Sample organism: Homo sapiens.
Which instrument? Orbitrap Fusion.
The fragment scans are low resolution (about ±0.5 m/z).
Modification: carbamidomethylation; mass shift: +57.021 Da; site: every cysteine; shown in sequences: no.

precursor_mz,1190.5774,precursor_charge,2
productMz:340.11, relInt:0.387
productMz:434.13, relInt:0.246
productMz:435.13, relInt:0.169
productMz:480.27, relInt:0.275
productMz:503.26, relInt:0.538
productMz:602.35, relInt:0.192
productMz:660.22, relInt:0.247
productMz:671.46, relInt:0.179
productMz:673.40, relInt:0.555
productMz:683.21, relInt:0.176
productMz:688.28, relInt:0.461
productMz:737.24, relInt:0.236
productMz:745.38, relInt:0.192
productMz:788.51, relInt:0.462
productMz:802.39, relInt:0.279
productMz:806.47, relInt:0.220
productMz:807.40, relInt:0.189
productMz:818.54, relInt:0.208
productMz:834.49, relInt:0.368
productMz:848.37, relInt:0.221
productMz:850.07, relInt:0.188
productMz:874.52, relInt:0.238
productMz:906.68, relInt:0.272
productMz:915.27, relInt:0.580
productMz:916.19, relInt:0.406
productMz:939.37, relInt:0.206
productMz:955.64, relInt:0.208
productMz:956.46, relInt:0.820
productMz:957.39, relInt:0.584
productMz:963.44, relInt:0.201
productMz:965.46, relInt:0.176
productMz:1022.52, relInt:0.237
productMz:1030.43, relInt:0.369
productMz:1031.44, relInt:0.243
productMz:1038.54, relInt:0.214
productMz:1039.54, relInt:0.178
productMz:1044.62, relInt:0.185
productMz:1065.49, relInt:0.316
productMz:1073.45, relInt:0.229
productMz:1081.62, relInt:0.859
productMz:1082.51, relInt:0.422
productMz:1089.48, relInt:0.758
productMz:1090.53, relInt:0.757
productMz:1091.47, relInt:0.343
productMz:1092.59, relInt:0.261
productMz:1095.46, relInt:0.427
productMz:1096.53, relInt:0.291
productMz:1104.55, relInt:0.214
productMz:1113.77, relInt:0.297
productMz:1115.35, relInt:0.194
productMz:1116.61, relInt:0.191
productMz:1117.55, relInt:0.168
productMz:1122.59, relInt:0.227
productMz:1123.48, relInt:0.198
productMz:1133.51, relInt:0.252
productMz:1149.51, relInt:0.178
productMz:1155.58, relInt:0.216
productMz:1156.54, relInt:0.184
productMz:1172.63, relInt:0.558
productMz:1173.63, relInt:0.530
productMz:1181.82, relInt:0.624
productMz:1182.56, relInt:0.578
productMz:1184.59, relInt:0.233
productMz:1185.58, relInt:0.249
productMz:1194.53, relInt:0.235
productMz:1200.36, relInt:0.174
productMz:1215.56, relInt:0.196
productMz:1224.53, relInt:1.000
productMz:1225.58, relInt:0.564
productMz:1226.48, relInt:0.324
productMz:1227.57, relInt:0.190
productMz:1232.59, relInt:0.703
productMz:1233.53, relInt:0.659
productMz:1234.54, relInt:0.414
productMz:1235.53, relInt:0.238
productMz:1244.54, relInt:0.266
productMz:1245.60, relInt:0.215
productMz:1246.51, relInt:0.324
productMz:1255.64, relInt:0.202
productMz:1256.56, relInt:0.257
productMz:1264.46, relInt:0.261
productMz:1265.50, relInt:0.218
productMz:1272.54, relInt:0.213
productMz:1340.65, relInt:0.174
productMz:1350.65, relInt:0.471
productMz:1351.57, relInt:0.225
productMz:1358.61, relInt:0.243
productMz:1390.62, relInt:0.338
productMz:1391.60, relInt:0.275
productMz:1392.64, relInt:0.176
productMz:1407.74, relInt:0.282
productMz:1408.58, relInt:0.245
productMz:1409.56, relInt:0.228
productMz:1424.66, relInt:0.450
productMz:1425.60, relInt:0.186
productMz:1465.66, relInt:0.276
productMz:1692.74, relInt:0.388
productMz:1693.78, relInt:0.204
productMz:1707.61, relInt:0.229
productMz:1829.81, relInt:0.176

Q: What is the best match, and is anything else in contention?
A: NSSYVHGGLDSNGK[Label:13C(6)15N(2)]PADAVYGQK[Label:13C(6)15N(2)]
Estimated probability: 99%

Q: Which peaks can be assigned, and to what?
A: 340.11 (y3); 434.13 (b4-H2O); 503.26 (y4); 602.35 (y5); 660.22 (a6); 673.40 (y6); 688.28 (b6); 745.38 (b7); 788.51 (y7); 802.39 (b8); 818.54 (y16++); 915.27 (b9 or y18++); 939.37 (y9-NH3 or b19++); 956.46 (y9); 957.39 (y9 13C); 1030.43 (b10); 1031.44 (b10 13C); 1092.59 (y10); 1133.51 (y22++); 1149.51 (y11); 1181.82 (precursor-H2O++); 1182.56 (precursor-NH3++); 1350.65 (y13); 1351.57 (y13 13C); 1424.66 (b14); 1425.60 (b14 13C); 1465.66 (y14); 1692.74 (y17); 1693.78 (y17 13C); 1829.81 (y18)